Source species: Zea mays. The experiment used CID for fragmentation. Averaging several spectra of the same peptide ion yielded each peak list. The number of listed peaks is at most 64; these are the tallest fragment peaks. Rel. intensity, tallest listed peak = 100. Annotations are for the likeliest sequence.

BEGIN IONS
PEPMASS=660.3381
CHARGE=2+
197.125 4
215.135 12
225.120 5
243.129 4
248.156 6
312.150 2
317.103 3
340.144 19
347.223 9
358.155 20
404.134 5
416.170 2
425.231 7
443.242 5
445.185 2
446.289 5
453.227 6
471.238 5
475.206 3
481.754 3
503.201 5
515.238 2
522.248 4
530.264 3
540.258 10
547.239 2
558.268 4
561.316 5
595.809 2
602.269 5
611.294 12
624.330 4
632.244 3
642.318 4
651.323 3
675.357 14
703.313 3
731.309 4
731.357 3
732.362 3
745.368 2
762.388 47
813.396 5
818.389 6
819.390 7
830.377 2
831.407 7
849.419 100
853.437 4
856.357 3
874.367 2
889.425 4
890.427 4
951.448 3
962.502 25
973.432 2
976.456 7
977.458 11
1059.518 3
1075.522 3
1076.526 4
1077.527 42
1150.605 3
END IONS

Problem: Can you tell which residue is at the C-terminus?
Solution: That is lysine (K).

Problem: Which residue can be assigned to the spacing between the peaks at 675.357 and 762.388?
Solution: The distance between the peaks is 87.031, which fits the residue mass of serine (S), 87.032.

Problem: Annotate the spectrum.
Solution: 248.156 (y2 +TK) | 347.223 (y3 +V) | 446.289 (y4 +V) | 561.316 (y5 +D) | 675.357 (y6 +N) | 762.388 (y7 +S) | 849.419 (y8 +S) | 962.502 (y9 +L) | 481.754 (y9^2) | 1077.527 (y10 +D) | 595.809 (y11^2 +L) | 243.129 (b2 +EL) | 358.155 (b3 +D) | 471.238 (b4 +L) | 558.268 (b5 +S) | 874.367 (b8 +SND) | 973.432 (b9 +V) | 745.368 (y7-NH3) | 831.407 (y8-H2O) | 1059.518 (y10-H2O) | 530.264 (y10-H2O^2) | 225.120 (b2-H2O) | 340.144 (b3-H2O) | 453.227 (b4-H2O) | 540.258 (b5-H2O) | 856.357 (b8-H2O) | 215.135 (a2) | 443.242 (a4) | 651.323 (parent-H2O^2) | 317.103 (internal SND) | 404.134 (internal SSND) | 416.170 (internal SNDV)

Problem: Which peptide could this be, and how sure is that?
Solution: ELDLSSNDVVTK - 0.99

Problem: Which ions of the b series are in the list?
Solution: b2, b3, b4, b5, b8 and b9.

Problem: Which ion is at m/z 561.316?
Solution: What appears at m/z 561.316 is y5, namely the last 5 residues (DVVTK), charge 1+.